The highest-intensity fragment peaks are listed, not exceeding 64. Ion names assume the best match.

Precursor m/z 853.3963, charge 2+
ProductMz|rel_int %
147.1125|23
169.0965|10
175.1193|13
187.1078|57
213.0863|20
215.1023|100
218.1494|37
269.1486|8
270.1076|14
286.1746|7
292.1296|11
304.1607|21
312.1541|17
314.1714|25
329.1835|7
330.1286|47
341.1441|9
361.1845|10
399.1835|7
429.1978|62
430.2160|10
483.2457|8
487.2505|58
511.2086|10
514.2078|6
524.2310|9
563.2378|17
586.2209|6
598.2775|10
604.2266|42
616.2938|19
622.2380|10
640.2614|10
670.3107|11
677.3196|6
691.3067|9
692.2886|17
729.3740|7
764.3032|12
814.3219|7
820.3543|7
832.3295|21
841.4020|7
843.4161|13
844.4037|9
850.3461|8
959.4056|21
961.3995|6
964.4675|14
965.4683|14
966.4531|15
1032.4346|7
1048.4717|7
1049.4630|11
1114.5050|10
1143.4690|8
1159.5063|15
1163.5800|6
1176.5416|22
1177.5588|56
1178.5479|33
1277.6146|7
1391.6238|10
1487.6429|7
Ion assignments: 147.11 -> y1 +K, 218.15 -> y2 +A, 487.25 -> y5 +GPD, 616.29 -> y6 +E, 729.37 -> y7 +I, 843.42 -> y8 +N, 215.10 -> b2 +VD, 314.17 -> b3 +V, 429.20 -> b4 +D, 764.30 -> b7 +VPD[Cation:Al], 598.28 -> y6-H2O, 959.41 -> b9-H2O, 187.11 -> a2, 286.17 -> a3, 213.09 -> PD internal, 270.11 -> GPD internal, 312.15 -> DVP internal, 330.13 -> DVD internal, 341.14 -> GPDA internal, 563.24 -> PD[Cation:Al]VNI internal
Peptide: VDVDVPDVNIEGPDAK plus an aluminium ion in place of three protons (+23.958 Da), site not determined 90%
Protein match: Neuroblast differentiation-associated protein AHNAK (AHNAK, Q09666) | Taxon: Homo sapiens

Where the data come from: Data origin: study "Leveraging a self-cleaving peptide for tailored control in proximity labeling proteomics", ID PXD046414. Sample source (organism): Homo sapiens. Conditions of this sample: material: cells; extract: streptavidin pull-down of biotinylated proteins. The digesting enzyme was trypsin. For these measurements the instrument was Q Exactive HF. Peaks come from MaxQuant's processed lists, in which most multiply charged fragments are given as 1+.